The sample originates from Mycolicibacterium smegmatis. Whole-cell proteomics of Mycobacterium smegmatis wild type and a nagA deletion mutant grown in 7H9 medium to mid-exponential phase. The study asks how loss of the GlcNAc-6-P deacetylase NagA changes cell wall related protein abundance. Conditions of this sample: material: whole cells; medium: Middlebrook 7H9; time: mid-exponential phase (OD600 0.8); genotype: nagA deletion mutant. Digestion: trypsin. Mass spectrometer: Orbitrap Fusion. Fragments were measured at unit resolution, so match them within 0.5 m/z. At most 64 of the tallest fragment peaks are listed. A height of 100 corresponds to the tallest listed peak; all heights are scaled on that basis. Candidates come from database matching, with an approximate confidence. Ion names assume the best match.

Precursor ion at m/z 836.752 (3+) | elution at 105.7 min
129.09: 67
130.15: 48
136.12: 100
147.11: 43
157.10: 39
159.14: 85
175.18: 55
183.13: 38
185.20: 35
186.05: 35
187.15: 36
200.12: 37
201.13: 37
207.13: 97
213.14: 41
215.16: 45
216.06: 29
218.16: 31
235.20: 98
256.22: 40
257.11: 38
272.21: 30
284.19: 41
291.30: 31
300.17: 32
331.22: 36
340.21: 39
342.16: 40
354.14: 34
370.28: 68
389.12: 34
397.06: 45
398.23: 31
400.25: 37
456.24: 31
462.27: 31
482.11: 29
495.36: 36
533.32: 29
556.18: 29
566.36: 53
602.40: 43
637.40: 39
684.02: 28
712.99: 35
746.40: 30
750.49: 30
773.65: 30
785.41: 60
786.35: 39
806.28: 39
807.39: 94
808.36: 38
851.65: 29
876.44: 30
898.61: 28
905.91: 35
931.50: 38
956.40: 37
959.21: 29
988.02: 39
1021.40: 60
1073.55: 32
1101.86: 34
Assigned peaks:
147.11	y1
291.30	y3
495.36	y5
566.36	y6
637.40	y7
750.49	y8
807.39	y9
1021.40	y11
959.21	b8
851.65	b15(2+)
129.09	y1-H2O
482.11	b4-NH3
136.12	immonium Y
159.14	immonium W
808.36	y9 isotope
Proposed peptide: SQPWILAYEDANVDVGLAAGFSGK
Confidence in the match: 90%
Molecular formula: C114H170N28O36
Calculated monoisotopic mass: 2507.2333 Da
Intensity explained: 28%
Protein: Malate synthase G (glcB, I7FMS9)
Residues: 488-511
Neutral mass: 2507.234 Da